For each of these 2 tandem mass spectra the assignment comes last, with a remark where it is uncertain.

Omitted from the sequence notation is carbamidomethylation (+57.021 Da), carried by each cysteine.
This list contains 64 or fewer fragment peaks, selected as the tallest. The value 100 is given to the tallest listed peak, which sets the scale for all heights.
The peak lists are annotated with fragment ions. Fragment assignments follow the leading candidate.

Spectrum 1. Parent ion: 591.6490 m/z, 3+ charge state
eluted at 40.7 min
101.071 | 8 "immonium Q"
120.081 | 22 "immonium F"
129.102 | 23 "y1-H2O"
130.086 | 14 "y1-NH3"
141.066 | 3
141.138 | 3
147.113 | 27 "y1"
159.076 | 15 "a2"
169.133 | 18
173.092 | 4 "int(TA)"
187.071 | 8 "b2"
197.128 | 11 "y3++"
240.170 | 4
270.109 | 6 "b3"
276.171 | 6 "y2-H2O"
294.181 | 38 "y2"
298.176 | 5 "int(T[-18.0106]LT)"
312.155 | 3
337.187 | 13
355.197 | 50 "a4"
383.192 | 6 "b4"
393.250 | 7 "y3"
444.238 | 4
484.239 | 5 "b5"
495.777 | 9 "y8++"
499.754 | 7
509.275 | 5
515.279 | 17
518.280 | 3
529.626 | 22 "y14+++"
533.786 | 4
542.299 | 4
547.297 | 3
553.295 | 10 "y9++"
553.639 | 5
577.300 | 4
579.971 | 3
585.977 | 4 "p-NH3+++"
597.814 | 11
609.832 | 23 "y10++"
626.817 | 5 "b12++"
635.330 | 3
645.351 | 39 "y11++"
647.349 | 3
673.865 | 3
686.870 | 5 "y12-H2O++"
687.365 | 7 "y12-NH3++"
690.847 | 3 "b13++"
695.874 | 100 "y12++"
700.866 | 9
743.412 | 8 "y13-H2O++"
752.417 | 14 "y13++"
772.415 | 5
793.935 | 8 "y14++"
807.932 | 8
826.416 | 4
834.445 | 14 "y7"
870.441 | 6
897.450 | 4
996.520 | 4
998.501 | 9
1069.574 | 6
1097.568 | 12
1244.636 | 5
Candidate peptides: {"DAT[-18.0106]LTALDRGQQQVFK": "75%", "DATLT[-18.0106]ALDRGQQQVFK": "15%"}

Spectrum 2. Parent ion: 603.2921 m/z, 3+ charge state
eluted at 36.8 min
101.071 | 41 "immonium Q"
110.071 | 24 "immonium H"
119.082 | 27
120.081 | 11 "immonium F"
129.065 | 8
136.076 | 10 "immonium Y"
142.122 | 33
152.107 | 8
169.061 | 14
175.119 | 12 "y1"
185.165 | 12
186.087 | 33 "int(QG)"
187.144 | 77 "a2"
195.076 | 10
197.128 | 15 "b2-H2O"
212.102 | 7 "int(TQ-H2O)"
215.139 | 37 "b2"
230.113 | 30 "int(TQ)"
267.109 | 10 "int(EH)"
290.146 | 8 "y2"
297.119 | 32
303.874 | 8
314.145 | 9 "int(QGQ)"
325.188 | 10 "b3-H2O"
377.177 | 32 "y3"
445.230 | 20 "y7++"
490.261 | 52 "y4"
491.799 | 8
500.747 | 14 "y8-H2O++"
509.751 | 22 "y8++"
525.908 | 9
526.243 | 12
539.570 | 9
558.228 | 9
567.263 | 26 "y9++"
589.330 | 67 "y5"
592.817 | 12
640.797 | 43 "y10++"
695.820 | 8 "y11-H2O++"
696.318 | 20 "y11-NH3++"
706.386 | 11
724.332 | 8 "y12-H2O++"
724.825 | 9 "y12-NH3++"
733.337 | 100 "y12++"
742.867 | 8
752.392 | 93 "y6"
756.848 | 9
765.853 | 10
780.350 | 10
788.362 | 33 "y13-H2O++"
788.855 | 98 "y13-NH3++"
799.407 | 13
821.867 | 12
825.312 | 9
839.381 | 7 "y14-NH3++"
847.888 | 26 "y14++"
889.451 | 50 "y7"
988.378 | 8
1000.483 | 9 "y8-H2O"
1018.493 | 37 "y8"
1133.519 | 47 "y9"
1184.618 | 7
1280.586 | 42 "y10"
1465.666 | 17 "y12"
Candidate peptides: {"ITQGQFDEHYVLSS[+27.9949]R": "80%", "ITQGQFDEHYVLS[+27.9949]SR": "10%"}

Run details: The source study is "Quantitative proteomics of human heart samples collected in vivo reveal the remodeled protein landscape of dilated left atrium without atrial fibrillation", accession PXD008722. The sample analysed here came from Homo sapiens. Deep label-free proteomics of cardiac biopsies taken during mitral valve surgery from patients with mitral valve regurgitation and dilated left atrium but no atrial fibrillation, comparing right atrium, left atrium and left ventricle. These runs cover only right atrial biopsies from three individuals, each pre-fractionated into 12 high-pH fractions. The protease used was trypsin. Fragmentation by HCD; spectra measured on Q Exactive.